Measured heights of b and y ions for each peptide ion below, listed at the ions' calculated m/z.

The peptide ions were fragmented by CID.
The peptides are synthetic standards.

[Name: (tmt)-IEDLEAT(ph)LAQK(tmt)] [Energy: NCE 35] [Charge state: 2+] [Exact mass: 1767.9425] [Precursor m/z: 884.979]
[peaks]
343.254=18 <b(1)>
376.276=57 <y(1)>
472.297=27 <b(2)>
504.334=31 <y(2)>
535.278=2 <y(7)++>
575.371=48 <y(3)>
587.324=100 <b(3)>
649.334=7 <y(9)++>
688.456=86 <y(4)>
700.408=24 <b(4)>
713.855=12 <y(10)++>
829.450=68 <b(5)>
869.469=19 <y(5)>
900.488=23 <b(6)>
940.507=25 <y(6)>
1069.549=5 <y(7)>
1081.502=5 <b(7)>
1182.633=38 <y(8)>
1194.586=2 <b(8)>
1265.623=13 <b(9)>
1297.660=12 <y(9)>
1393.681=18 <b(10)>
1426.703=7 <y(10)>
//

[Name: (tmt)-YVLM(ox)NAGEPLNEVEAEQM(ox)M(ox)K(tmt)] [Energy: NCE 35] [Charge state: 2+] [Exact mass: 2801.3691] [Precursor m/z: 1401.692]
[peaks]
492.302=18 <b(2)>
605.386=24 <b(3)>
670.347=12 <y(3)>
752.421=12 <b(4)>
798.405=6 <y(4)>
866.464=18 <b(5)>
927.448=6 <y(5)>
937.501=24 <b(6)>
994.523=12 <b(7)>
998.485=12 <y(6)>
1123.566=100 <b(8)>
1127.527=12 <y(7)>
1226.596=12 <y(8)>
1333.702=18 <b(10)>
1355.638=6 <y(9)>
1447.745=6 <b(11)>
1469.681=12 <y(10)>
1576.788=12 <b(12)>
1675.856=12 <b(13)>
1679.818=65 <y(12)>
1804.899=12 <b(14)>
1808.861=6 <y(13)>
1865.882=12 <y(14)>
1875.936=6 <b(15)>
//

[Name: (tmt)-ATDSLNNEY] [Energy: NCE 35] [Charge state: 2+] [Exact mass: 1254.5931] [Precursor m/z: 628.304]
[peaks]
182.081=9 <y(1)>
311.124=18 <y(2)>
425.167=18 <y(3)>
517.282=18 <b(3)>
539.210=45 <y(4)>
604.314=18 <b(4)>
717.398=82 <b(5)>
831.441=100 <b(6)>
945.484=55 <b(7)>
1074.526=45 <b(8)>
//

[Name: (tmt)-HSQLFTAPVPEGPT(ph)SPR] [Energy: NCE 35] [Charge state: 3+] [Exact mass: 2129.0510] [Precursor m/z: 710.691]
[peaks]
272.172=4 <y(2)>
291.664=4 <b(3)++>
319.139=1 <y(5)++>
348.206=15 <b(4)++>
359.204=9 <y(3)>
367.229=6 <b(1)>
412.171=11 <y(7)++>
421.740=19 <b(5)++>
454.261=8 <b(2)>
460.697=96 <y(8)++>
472.264=30 <b(6)++>
507.782=60 <b(7)++>
510.232=13 <y(9)++>
540.218=8 <y(4)>
556.309=33 <b(8)++>
558.758=78 <y(10)++>
582.320=14 <b(3)>
594.276=27 <y(11)++>
605.843=96 <b(9)++>
637.271=14 <y(5)>
644.800=24 <y(12)++>
654.369=26 <b(10)++>
694.292=19 <y(6)>
695.404=47 <b(4)>
718.334=2 <y(13)++>
718.890=12 <b(11)++>
747.401=24 <b(12)++>
774.877=8 <y(14)++>
795.927=8 <b(13)++>
823.335=19 <y(7)>
838.906=25 <y(15)++>
842.472=13 <b(5)>
882.422=4 <y(16)++>
886.435=7 <b(14)++>
920.387=100 <y(8)>
929.951=9 <b(15)++>
943.520=17 <b(6)>
978.477=14 <b(16)++>
1014.557=53 <b(7)>
1019.456=24 <y(9)>
1116.509=82 <y(10)>
1187.546=4 <y(11)>
1210.678=29 <b(9)>
1288.593=3 <y(12)>
//

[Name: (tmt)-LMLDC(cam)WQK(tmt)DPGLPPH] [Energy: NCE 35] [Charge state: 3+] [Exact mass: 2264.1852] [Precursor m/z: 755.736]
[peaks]
350.182=13 <y(3)>
587.379=1 <b(3)>
609.346=1 <y(9)++>
617.341=23 <y(6)>
702.406=6 <b(4)>
732.367=1 <y(7)>
767.420=3 <b(8)++>
824.933=100 <b(9)++>
862.436=1 <b(5)>
901.970=6 <b(11)++>
958.512=64 <b(12)++>
1007.039=1 <b(13)++>
//

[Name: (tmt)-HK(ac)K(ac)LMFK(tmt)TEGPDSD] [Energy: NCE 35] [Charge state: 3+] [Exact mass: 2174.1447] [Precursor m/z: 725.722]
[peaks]
221.077=2 <y(2)>
269.171=1 <b(2)++>
336.104=1 <y(3)>
354.224=10 <b(3)++>
367.229=12 <b(1)>
410.766=14 <b(4)++>
433.157=38 <y(4)>
476.286=12 <b(5)++>
490.178=100 <y(5)>
537.335=15 <b(2)>
539.267=3 <y(8)++>
549.820=18 <b(6)++>
612.801=3 <y(9)++>
619.221=31 <y(6)>
678.321=6 <y(10)++>
707.440=11 <b(3)>
728.449=5 <b(7)++>
778.973=25 <b(8)++>
819.916=2 <y(12)++>
820.524=5 <b(4)>
843.494=100 <b(9)++>
872.005=55 <b(10)++>
904.969=2 <y(13)++>
951.565=3 <b(5)>
978.045=5 <b(12)++>
1021.561=2 <b(13)++>
1077.526=5 <y(8)>
1098.633=2 <b(6)>
1224.595=5 <y(9)>
1355.635=2 <y(10)>
//

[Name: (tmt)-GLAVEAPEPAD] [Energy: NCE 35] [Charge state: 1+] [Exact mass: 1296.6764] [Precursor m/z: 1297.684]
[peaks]
400.276=9 <b(2)>
471.313=24 <b(3)>
528.230=2 <y(5)>
570.381=29 <b(4)>
599.267=2 <y(6)>
699.424=80 <b(5)>
770.461=100 <b(6)>
867.514=5 <b(7)>
996.556=68 <b(8)>
1093.609=4 <b(9)>
1164.646=25 <b(10)>
//

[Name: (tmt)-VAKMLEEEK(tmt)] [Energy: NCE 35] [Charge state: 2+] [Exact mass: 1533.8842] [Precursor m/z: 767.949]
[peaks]
329.239=2 <b(1)>
330.209=3 <b(4)++>
376.276=100 <y(1)>
382.205=3 <y(4)++>
400.276=12 <b(2)>
451.273=2 <b(6)++>
504.268=9 <y(6)++>
505.318=61 <y(2)>
515.794=6 <b(7)++>
528.371=8 <b(3)>
568.315=4 <y(7)++>
580.315=12 <b(8)++>
603.834=8 <y(8)++>
634.361=34 <y(3)>
659.411=42 <b(4)>
772.495=1 <b(5)>
876.488=20 <y(5)>
901.538=15 <b(6)>
1007.528=6 <y(6)>
1030.580=24 <b(7)>
1135.623=6 <y(7)>
1159.623=55 <b(8)>
1206.660=2 <y(8)>
//

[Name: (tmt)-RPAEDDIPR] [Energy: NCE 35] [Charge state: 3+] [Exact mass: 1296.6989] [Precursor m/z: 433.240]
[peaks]
175.119=7 <y(1)>
193.639=2 <b(1)++>
272.172=13 <y(2)>
277.684=1 <b(3)++>
342.206=7 <b(4)++>
385.256=46 <y(3)>
386.271=11 <b(1)>
399.719=51 <b(5)++>
408.198=2 <y(7)++>
457.232=100 <b(6)++>
500.283=18 <y(4)>
513.775=26 <b(7)++>
562.301=5 <b(8)++>
615.310=8 <y(5)>
744.352=2 <y(6)>
//

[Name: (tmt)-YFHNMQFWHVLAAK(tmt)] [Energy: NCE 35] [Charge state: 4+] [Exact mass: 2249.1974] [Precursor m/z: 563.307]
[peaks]
316.221=2 <y(4)++>
339.184=10 <b(3)++>
365.755=2 <y(5)++>
376.276=29 <y(1)>
393.234=2 <b(1)>
396.206=28 <b(4)++>
434.284=4 <y(6)++>
447.313=40 <y(2)>
461.726=12 <b(5)++>
487.274=1 <y(10)+++>
507.575=81 <b(9)+++>
518.350=78 <y(3)>
525.755=21 <b(6)++>
527.324=12 <y(7)++>
540.302=100 <b(2)>
570.975=2 <y(12)+++>
578.292=54 <b(11)+++>
599.289=13 <b(7)++>
600.858=8 <y(8)++>
601.971=23 <b(12)+++>
625.650=9 <b(13)+++>
631.434=81 <y(4)>
664.887=15 <y(9)++>
677.361=10 <b(3)>
692.329=13 <b(8)++>
730.502=29 <y(5)>
760.858=71 <b(9)++>
787.429=15 <y(11)++>
791.404=1 <b(4)>
810.393=14 <b(10)++>
866.935=2 <b(11)++>
867.561=3 <y(6)>
902.453=3 <b(12)++>
1383.651=1 <b(8)>
//

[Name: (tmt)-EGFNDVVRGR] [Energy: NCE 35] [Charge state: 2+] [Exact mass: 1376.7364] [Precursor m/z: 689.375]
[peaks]
232.140=4 <y(2)>
293.693=3 <y(5)++>
359.213=21 <b(1)>
388.242=1 <y(3)>
416.234=4 <b(2)>
487.310=3 <y(4)>
510.273=19 <y(9)++>
563.303=7 <b(3)>
573.809=10 <b(8)++>
586.378=58 <y(5)>
602.320=31 <b(9)++>
677.346=7 <b(4)>
701.405=4 <y(6)>
792.373=100 <b(5)>
815.448=3 <y(7)>
891.441=4 <b(6)>
962.517=1 <y(8)>
990.509=4 <b(7)>
1019.538=13 <y(9)>
1146.610=4 <b(8)>
1203.632=7 <b(9)>
//